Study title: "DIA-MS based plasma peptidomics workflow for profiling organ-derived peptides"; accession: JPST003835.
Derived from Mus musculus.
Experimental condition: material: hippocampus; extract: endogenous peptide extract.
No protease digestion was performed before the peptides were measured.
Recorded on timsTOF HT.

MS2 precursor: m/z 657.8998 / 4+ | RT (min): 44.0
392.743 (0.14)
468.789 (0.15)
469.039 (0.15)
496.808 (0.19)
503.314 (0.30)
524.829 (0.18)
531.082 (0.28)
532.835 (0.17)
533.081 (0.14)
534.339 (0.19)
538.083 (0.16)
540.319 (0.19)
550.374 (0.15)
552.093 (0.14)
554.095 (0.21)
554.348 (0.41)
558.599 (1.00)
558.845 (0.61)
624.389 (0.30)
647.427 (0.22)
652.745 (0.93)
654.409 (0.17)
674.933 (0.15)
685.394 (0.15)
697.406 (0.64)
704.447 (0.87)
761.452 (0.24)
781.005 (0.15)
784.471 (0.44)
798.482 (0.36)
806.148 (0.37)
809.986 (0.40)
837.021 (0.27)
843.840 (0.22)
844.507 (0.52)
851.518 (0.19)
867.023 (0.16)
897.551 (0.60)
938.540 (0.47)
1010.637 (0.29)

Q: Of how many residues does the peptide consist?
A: Number of residues: 24.

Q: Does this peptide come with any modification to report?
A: No reportable modification.

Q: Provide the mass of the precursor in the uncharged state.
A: Neutral mass = 4 × (m/z − 1.00728) = 2627.570 Da.

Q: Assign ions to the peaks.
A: y4 534.339, y5 +L 647.427, y6 +G 704.447, y7 +F 851.518, y8 +S 938.540, y12^2 697.406, y13^2 +K 761.452, y14^2 +P 809.986, y14^3 540.319, y22^3 806.148, y23^3 +I 843.840, b8 784.471, b8^2 392.743, b9 +I 897.551, b10 +L 1010.637, b11^2 +P 554.348, b16-18^2 837.021, int. PKPVK 550.374

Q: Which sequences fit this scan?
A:
1. VIVTRSGAILPKPVKMSFGLLRVF (confidence 99%)